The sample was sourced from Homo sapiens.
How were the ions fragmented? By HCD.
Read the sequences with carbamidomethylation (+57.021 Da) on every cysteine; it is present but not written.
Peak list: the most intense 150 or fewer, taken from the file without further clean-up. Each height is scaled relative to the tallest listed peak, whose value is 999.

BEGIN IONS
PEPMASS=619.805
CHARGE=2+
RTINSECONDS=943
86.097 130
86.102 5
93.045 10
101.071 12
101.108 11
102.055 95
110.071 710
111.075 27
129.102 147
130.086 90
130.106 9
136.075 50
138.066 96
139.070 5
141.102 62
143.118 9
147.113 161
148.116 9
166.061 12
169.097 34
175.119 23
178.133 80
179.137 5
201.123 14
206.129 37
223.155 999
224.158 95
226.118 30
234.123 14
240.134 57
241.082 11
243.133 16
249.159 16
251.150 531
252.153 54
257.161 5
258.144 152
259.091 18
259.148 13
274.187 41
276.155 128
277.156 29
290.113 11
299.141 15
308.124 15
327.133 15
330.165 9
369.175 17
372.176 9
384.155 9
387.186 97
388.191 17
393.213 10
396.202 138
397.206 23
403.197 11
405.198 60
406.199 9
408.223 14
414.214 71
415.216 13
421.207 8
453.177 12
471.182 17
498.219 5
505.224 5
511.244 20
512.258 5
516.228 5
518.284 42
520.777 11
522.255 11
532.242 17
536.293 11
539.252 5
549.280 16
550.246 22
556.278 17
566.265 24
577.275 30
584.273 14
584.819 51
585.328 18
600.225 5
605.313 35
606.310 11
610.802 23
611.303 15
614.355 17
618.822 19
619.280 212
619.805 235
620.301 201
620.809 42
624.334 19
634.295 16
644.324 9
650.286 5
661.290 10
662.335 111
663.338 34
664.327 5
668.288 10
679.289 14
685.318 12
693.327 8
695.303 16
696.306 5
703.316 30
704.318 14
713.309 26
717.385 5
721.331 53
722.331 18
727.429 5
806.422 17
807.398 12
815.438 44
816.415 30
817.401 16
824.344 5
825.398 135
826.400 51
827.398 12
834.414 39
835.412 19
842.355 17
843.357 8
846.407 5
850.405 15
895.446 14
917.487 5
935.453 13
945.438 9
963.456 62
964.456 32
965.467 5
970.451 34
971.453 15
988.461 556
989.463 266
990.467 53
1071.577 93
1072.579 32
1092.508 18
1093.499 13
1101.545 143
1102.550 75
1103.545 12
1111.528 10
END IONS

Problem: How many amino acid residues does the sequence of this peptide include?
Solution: It has 10 residues.

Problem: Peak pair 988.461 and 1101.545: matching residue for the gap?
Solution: A difference of 113.084 is observed; it matches leucine or isoleucine (L/I), residue mass 113.084.

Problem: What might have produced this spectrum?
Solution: HIYYGSLEEK (secure, 99%)

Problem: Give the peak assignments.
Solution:
ion	m/z
imm(L/I)	86.10
imm(K)	101.11
imm(E)	102.06
imm(H)	110.07
imm(H) isotope	111.08
y1-18	129.10
y1-17	130.09
y1-18 isotope	130.11
imm(Y)	136.08
y1	147.11
y1 isotope	148.12
internal-SL	201.12
a2	223.16
a2 isotope	224.16
internal-EE-18	241.08
internal-LE	243.13
internal-IY-28	249.16
b2	251.15
b2 isotope	252.15
y2-18	258.14
internal-EE	259.09
y2-18 isotope	259.15
y2	276.16
internal-IY	277.16
internal-YGS-18	290.11
internal-YY-28	299.14
internal-YGS	308.12
internal-YY	327.13
internal-SLE	330.17
internal-LEE	372.18
internal-YYG	384.16
y3-18	387.19
y3-18 isotope	388.19
b3-18	396.20
b3-18 isotope	397.21
y3	405.20
y3 isotope	406.20
b3	414.21
b3 isotope	415.22
internal-YGSL	421.21
y4	518.28
a4	549.28
b4	577.28
y5	605.31
precursor-18(2+)	610.80
precursor-18(2+) isotope	611.30
precursor(2+)	619.81
precursor(2+) isotope	620.30
b5	634.30
y6-18	644.32
y6	662.34
y6 isotope	663.34
b6-18	703.32
b6-18 isotope	704.32
b6	721.33
b6 isotope	722.33
a7	806.42
y7	825.40
y7 isotope	826.40
y7 2nd isotope	827.40
b7	834.41
b7 isotope	835.41
b8-18	945.44
b8	963.46
b8 isotope	964.46
b8 2nd isotope	965.47
y8-18	970.45
y8-18 isotope	971.45
y8	988.46
y8 isotope	989.46
y8 2nd isotope	990.47
b9	1092.51
y9	1101.55
y9 isotope	1102.55
y9 2nd isotope	1103.55

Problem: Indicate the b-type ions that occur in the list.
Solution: b2, b3, b4, b5, b6, b7, b8 and b9.

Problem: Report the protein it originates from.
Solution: U4/U6 small nuclear ribonucleoprotein Prp4 (PRPF4, O43172), residues 29 to 38.

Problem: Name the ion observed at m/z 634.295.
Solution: Identity of m/z 634.295: b5 - the first 5 residues (HIYYG), charge 1+.